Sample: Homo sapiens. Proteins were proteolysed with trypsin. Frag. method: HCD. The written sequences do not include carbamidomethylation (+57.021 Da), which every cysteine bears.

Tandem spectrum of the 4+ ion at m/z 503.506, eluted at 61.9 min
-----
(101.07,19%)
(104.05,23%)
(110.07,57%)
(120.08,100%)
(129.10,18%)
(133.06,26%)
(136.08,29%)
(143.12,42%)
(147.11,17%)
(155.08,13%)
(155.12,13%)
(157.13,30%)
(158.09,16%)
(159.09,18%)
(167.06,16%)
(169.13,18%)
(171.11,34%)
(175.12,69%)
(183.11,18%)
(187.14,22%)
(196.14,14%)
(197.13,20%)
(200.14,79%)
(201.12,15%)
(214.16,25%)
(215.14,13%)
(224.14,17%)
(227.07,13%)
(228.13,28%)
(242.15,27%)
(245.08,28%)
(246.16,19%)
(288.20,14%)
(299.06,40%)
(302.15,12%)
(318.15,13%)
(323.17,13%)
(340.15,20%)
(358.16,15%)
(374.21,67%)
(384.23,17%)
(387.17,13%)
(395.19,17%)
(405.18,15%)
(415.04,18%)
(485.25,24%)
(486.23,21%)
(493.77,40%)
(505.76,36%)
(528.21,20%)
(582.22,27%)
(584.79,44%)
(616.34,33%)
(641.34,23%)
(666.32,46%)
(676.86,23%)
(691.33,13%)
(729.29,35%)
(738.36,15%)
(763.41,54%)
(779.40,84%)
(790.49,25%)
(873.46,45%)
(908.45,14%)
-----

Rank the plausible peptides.
EDLMGLAIGTHGSNIQQAR, 0.99

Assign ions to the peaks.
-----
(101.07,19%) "immonium Q"
(104.05,23%) "immonium M"
(110.07,57%) "immonium H"
(120.08,100%) "?"
(129.10,18%) "?"
(133.06,26%) "?"
(136.08,29%) "?"
(143.12,42%) "?"
(147.11,17%) "?"
(155.08,13%) "?"
(155.12,13%) "?"
(157.13,30%) "?"
(158.09,16%) "y1-17"
(159.09,18%) "?"
(167.06,16%) "?"
(169.13,18%) "?"
(171.11,34%) "?"
(175.12,69%) "y1"
(183.11,18%) "?"
(187.14,22%) "?"
(196.14,14%) "?"
(197.13,20%) "?"
(200.14,79%) "?"
(201.12,15%) "?"
(214.16,25%) "?"
(215.14,13%) "?"
(224.14,17%) "?"
(227.07,13%) "b2-18"
(228.13,28%) "?"
(242.15,27%) "int. GLA"
(245.08,28%) "b2"
(246.16,19%) "y2"
(288.20,14%) "?"
(299.06,40%) "?"
(302.15,12%) "int. LMG"
(318.15,13%) "?"
(323.17,13%) "?"
(340.15,20%) "b3-18"
(358.16,15%) "b3"
(374.21,67%) "y3"
(384.23,17%) "?"
(387.17,13%) "?"
(395.19,17%) "?"
(405.18,15%) "?"
(415.04,18%) "?"
(485.25,24%) "y4-17"
(486.23,21%) "?"
(493.77,40%) "?"
(505.76,36%) "y9^2+"
(528.21,20%) "b5-18"
(582.22,27%) "?"
(584.79,44%) "y11^2+"
(616.34,33%) "?"
(641.34,23%) "y12^2+"
(666.32,46%) "?"
(676.86,23%) "y13^2+"
(691.33,13%) "?"
(729.29,35%) "?"
(738.36,15%) "?"
(763.41,54%) "?"
(779.40,84%) "?"
(790.49,25%) "?"
(873.46,45%) "y8"
(908.45,14%) "?"
-----